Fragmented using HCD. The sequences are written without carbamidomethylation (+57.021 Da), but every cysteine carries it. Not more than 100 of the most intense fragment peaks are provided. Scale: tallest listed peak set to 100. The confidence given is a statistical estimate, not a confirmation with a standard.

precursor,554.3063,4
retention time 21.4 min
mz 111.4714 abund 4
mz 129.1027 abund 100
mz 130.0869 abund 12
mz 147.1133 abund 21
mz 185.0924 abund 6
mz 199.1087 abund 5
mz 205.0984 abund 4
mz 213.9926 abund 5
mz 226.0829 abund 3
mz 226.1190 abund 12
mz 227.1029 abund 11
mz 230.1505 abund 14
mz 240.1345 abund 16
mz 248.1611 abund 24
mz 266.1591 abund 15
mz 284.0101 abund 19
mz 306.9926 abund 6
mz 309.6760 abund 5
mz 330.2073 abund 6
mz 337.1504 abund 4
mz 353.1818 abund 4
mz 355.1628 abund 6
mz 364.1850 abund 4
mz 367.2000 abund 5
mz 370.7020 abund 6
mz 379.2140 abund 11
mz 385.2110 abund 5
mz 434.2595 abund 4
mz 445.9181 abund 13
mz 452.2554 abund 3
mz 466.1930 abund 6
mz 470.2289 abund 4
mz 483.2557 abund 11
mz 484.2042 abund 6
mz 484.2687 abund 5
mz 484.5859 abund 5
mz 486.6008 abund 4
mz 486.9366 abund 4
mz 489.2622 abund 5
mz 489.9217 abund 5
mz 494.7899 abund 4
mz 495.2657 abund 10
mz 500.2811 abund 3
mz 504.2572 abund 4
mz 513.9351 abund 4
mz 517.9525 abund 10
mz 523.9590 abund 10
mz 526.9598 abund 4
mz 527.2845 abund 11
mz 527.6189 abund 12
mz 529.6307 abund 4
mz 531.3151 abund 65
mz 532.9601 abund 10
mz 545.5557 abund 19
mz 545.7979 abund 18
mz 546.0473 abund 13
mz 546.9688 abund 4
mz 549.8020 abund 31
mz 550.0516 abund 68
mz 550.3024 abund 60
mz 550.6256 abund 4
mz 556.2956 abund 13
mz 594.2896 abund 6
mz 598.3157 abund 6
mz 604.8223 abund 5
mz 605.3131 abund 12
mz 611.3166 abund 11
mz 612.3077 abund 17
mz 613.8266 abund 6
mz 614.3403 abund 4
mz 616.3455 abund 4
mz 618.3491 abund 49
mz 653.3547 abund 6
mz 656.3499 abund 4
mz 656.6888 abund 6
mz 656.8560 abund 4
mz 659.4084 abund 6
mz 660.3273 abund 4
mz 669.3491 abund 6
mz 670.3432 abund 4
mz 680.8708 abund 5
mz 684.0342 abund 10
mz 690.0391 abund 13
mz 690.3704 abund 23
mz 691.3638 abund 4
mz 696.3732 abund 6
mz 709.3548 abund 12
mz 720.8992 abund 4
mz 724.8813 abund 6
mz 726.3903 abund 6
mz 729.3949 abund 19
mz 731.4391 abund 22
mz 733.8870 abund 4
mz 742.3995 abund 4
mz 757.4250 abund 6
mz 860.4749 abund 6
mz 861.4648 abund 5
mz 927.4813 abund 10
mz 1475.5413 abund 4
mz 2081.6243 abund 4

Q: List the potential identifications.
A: KQDKEKPEKDKEISPSVTK
Match probability: 0.99

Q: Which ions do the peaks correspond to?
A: y1-H2O = 129.1027; y1-NH3 = 130.0869; y1 = 147.1133; SP internal = 185.0924; PE-CO internal = 199.1087; PE internal = 227.1029; y2-H2O = 230.1505; b2-NH3 = 240.1345; y2 = 248.1611; y5 2+ = 266.1591; y6 2+ = 309.6760; y3-NH3 = 330.2073; b3-NH3 = 355.1628; b6-NH3 2+ = 370.7020; b6 2+ = 379.2140; ISPS internal = 385.2110; y4 = 434.2595; b11 3+ = 452.2554; PEKD internal = 470.2289; b4-NH3 = 483.2557; y13 3+ = 486.6008; y13 3+ iso1 = 486.9366; y9 2+ = 494.7899; b12 3+ = 495.2657; b4 = 500.2811; y5 = 531.3151; b13 3+ = 532.9601; precursor-H2O 4+ = 549.8020; precursor-NH3 4+ = 550.0516; precursor-NH3 4+ iso1 = 550.3024; b10-H2O 2+ = 604.8223; b10-NH3 2+ = 605.3131; b5-H2O = 611.3166; b5-NH3 = 612.3077; b10 2+ = 613.8266; y11 2+ = 616.3455; y6 = 618.3491; y17 3+ = 653.3547; b17 3+ = 656.3499; b17 3+ iso1 = 656.6888; b11-NH3 2+ = 669.3491; y12 2+ = 680.8708; b18 3+ = 690.0391; b18 3+ iso1 = 690.3704; y13 2+ = 729.3949; y7 = 731.4391; b12-NH3 2+ = 733.8870; b12 2+ = 742.3995; b6 = 757.4250; y8 = 860.4749